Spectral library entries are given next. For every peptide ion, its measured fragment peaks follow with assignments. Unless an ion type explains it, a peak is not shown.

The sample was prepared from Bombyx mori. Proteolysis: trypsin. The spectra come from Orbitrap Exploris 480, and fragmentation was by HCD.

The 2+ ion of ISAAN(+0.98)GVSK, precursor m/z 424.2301
(115.087;27) [int. AA-CO]
(129.102;391) [y1-H2O]
(130.086;176) [y1-NH3]
(131.082;63) [int. SA-CO]
(143.082;53) [int. AA]
(147.113;274) [y1]
(159.077;75) [int. SA]
(173.129;472) [a2]
(183.113;221) [b2-H2O]
(201.124;274) [b2]
(216.134;67) [y2-H2O]
(234.145;343) [y2]
(244.094;52) [int. AN(+0.98)G]
(254.150;93) [b3-H2O]
(272.126;31) [int. N(+0.98)GV]
(272.161;32) [b3]
(333.213;82) [y3]
(343.159;46) [int. AN(+0.98)GV]
(390.234;336) [y4]
(487.254;44) [y5-H2O]
(505.263;526) [y5]
(558.289;40) [y6-H2O]
(576.300;399) [y6]
(647.337;504) [y7]
(716.363;109) [y8-H2O]
(717.344;29) [y8-NH3]
(734.369;999) [y8]
Certainty: 99%

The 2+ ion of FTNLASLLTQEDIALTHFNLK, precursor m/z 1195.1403
(249.124;214) [b2]
(329.183;214) [int. TNL]
(345.156;465) [b3-H2O]
(363.167;762) [b3]
(374.241;243) [y3]
(400.221;204) [int. TNLA]
(476.252;400) [b4]
(521.311;318) [y4]
(547.289;260) [b5]
(616.314;230) [b6-H2O]
(617.304;231) [b6-NH3]
(634.326;207) [b6]
(658.375;783) [y5]
(729.398;220) [b7-H2O]
(759.419;622) [y6]
(872.508;308) [y7]
(943.541;478) [y8]
(1056.625;364) [y9]
(1171.654;287) [y10]
(1300.688;401) [y11]
(1411.723;263) [y12-NH3]
(1428.754;329) [y12]
(1529.799;999) [y13]
(1642.894;716) [y14]
(1755.974;260) [y15]
(1843.012;521) [y16]
(1914.031;343) [y17]
Certainty: 99%